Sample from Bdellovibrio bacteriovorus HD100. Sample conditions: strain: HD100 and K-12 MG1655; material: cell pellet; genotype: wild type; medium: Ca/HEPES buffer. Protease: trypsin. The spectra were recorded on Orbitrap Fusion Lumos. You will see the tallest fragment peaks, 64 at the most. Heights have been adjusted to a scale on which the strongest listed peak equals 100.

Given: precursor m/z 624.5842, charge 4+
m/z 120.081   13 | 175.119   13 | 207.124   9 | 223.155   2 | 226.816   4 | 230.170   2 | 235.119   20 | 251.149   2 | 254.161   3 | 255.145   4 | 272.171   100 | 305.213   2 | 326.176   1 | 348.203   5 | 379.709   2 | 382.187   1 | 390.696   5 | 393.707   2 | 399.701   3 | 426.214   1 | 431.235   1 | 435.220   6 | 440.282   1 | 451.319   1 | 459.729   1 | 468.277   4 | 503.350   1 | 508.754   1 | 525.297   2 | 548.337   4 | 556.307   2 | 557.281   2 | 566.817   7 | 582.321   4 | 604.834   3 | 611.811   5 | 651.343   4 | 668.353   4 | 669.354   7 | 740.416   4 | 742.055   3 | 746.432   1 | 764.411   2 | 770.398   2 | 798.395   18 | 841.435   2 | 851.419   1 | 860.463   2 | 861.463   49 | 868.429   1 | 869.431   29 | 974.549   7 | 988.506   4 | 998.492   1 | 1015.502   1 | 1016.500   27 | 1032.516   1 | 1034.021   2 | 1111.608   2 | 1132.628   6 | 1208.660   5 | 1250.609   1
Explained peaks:
175.119,y1
272.171,y2
1132.628,y7
566.817,y7^2
740.416,y10^2
468.277,b1
525.297,b2
582.321,b3
669.354,b4
798.395,b5
869.431,b6
1016.500,b7
1250.609,b9
742.055,b15^3
254.161,y2-H2O
255.145,y2-NH3
651.343,b4-H2O
851.419,b6-H2O
998.492,b7-H2O
440.282,a1
770.398,a5
841.435,a6
988.506,a7
207.124,PH-CO internal
223.155,HI-CO internal
235.119,PH internal
251.149,HI internal
348.203,PHI internal
382.187,FPH internal
548.337,DK[+304.2071] internal
746.432,PTDK[+304.2071] internal
764.411,TDK[+304.2071]D internal
861.463,PTDK[+304.2071]D internal
120.081,immonium F
305.213,cleaved tag
Assignment: [+304.2071]-YGGSEAFPHIPTDK[+304.2071]DPR
Confidence: 99%
Formula: C100[13C]14H173N25[15N]4O33 | Precursor mass error: -1.0 ppm | Explained intensity: 84% | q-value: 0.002 | From protein: nitrite reductase (cytochrome; ammonia-forming) (nrfA, Q6MJF3) | Position in protein: 77-93 | Taxon: Bdellovibrio bacteriovorus